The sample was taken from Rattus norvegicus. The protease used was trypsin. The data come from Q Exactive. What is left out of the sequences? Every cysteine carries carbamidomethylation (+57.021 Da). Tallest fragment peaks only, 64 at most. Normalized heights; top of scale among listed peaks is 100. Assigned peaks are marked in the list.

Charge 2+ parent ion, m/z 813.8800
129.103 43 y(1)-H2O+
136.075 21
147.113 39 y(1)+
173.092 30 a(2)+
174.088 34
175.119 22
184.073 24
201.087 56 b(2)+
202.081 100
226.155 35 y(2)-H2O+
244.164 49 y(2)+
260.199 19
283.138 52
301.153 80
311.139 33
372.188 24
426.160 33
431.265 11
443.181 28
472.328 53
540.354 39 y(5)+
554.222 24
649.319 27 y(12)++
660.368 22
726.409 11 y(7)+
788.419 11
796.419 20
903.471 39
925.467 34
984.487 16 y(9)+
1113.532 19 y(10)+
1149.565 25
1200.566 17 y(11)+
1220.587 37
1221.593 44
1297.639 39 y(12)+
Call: AEEPSEEEADAPKPK (confidence 99%)
Modifications: none; Elemental formula: C68H107N17O29; Calculated monoisotopic mass: 1625.7421 Da; Precursor mass error: +2.1 ppm; Precursor neutral mass: 1625.745 Da